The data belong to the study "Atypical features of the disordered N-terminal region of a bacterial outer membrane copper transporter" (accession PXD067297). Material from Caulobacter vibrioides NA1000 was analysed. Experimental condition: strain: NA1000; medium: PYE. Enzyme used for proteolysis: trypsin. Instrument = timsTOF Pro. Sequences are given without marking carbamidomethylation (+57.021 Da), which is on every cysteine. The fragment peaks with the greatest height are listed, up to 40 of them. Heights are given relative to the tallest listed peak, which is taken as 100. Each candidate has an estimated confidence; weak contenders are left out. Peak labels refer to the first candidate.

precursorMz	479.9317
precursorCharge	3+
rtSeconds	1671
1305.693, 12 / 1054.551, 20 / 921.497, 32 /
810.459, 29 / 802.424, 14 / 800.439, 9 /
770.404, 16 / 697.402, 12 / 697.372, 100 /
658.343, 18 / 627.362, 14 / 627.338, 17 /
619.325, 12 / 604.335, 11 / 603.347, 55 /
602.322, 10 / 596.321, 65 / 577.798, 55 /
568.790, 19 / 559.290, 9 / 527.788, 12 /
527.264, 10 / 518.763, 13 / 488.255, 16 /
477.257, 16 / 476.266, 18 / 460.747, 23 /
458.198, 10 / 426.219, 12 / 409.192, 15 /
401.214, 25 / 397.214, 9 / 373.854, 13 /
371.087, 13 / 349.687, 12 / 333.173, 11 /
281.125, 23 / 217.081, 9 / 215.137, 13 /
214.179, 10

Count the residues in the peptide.
Length: 13 residues.

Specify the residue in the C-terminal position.
That is arginine (R).

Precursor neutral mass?
1436.773 Da, which is the difference m/z − 1.00728 multiplied by 3.

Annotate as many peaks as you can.
internal LT (215.14) | internal TD (217.08) | y7-NH3++ (397.21) | y3-NH3+ (409.19) | y3+ (426.22) | y9-NH3++ (518.76) | y10-H2O++ (568.79) | y10++ (577.80) | y5+ (596.32) | y11++ (627.34) | y6+ (697.37) | y7+ (810.46) | y8-NH3+ (921.50)

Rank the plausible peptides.
LAVTDQLTGLHNR [99%]

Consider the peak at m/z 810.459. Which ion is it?
m/z 810.459 is identified as y7+, representing the last 7 residues (LTGLHNR), charge 1+.

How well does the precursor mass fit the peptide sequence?
m/z (calc) = 479.9318; error = -0.2 ppm.